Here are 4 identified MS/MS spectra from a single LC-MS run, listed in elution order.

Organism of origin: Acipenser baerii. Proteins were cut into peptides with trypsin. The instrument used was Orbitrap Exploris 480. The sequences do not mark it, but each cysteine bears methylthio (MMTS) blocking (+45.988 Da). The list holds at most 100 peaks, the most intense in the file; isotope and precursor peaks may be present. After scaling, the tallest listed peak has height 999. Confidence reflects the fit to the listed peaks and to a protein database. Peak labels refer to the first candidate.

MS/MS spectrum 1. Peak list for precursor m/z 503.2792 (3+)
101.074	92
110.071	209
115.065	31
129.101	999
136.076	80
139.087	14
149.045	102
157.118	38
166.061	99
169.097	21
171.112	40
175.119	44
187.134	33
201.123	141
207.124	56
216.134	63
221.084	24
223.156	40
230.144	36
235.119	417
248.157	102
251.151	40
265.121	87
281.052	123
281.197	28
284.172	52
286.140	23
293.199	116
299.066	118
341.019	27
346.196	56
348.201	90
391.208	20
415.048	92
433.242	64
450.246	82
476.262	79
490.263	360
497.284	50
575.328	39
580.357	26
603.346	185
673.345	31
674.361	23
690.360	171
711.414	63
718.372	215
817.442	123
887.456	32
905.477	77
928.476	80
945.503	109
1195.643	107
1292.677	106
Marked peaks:
- y(2)+ +TK, 248.157
- y(4)+ +GQ, 433.242
- y(5)+ +G, 490.263
- y(6)+ +I, 603.346
- y(7)+ +D, 718.372
- y(8)+ +V, 817.442
- y(9)+ +Q, 945.503
- y(11)+ +HI, 1195.643
- b(2)+ +SK, 216.134
- b(4)+ +PH, 450.246
- b(6)++ +IQ, 346.196
- b(8)+ +VD, 905.477
- y(1)-H2O+, 129.101
- y(9)-NH3+, 928.476
- b(6)-NH3+, 674.361
- internal DIG, 286.140
- internal PHI, 348.201
- internal PHIQ, 476.262
- internal PHIQV, 575.328
- internal PHIQVD, 690.360
- imm. H, 110.071
Best hit: SKPHIQVDIGGQTK (confidence 98%)
Mods: none
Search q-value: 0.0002

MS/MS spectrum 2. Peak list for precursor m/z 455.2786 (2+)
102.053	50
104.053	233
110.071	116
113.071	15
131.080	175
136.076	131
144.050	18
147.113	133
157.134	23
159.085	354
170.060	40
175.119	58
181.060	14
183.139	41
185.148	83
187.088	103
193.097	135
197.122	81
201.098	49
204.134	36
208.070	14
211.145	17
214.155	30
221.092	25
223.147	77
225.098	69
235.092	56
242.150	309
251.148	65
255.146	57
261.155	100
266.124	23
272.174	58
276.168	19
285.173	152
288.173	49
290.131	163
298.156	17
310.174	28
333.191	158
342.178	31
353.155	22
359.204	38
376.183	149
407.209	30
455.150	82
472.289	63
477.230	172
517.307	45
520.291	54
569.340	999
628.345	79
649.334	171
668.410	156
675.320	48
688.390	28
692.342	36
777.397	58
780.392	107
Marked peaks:
- y(1)+ +R, 175.119
- y(2)+ +P, 272.174
- y(4)+ +SL, 472.289
- y(5)+ +P, 569.340
- y(5)++, 285.173
- y(6)+ +V, 668.410
- b(2)+ +QL, 242.150
- y(2)-NH3+, 255.146
- y(5)-H2O++, 276.168
- a(2)+, 214.155
Best hit: QLVPSLPR (confidence 95%)
Mods: none
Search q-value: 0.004

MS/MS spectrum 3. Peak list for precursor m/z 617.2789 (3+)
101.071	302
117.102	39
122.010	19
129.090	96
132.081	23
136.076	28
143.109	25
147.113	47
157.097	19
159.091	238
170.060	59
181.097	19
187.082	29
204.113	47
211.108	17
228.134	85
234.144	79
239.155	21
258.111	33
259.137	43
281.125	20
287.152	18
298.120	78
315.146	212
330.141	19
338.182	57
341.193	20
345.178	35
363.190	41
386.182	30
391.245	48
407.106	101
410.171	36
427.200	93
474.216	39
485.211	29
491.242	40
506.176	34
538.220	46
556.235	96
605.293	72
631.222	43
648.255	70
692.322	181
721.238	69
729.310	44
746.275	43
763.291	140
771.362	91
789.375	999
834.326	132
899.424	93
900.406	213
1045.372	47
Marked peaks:
- y(1)+ +K, 147.113
- y(2)+ +S, 234.144
- y(3)+ +E, 363.190
- y(4)+ +Q, 491.242
- y(5)+ +N, 605.293
- y(6)+ +S, 692.322
- y(7)+ +P, 789.375
- b(2)+ +WQ, 315.146
- b(5)+ +ICA, 648.255
- b(6)+ +D, 763.291
- b(7)+ +A, 834.326
- y(3)-H2O+, 345.178
- y(4)-NH3+, 474.216
- y(7)-H2O+, 771.362
- y(7)-H2O++, 386.182
- y(8)-H2O+, 899.424
- y(8)-NH3+, 900.406
- b(2)-NH3+, 298.120
- b(6)-NH3+, 746.275
- a(2)+, 287.152
- internal VQ, 228.134
- internal SNQ, 330.141
- internal CADA, 407.106
- internal PSNQE, 556.235
- imm. Q, 101.071
- imm. W, 159.091
Best hit: WQICADAVQPSNQESK (confidence 99%)
Mods: only the fixed ones
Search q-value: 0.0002

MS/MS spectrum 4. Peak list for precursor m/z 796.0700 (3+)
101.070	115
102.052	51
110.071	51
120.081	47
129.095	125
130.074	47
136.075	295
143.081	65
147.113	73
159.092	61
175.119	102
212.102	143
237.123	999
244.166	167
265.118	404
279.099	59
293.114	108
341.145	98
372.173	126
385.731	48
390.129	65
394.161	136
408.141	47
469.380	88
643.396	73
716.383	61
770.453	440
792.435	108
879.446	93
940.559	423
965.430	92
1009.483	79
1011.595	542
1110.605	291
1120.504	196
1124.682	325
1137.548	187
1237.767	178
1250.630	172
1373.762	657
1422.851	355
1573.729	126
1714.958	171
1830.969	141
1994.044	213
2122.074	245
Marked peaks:
- y(1)+ +R, 175.119
- y(7)+, 770.453
- y(7)++, 385.731
- y(9)+ +GL, 940.559
- y(10)+ +A, 1011.595
- y(11)+ +L, 1124.682
- y(12)+ +L, 1237.767
- y(14)+ +GQ, 1422.851
- y(16)+ +YE, 1714.958
- y(19)+ +EYD, 2122.074
- b(2)+ +TY, 265.118
- b(3)+ +E, 394.161
- a(2)+, 237.123
- internal YD, 279.099
- internal YE, 293.114
- internal EYD-H2O, 390.129
- internal EYD, 408.141
- imm. Q, 101.070
- imm. Y, 136.075
Best hit: TYEYDYEGQLLAGLPEKGLAR (confidence 99%)
Mods: none
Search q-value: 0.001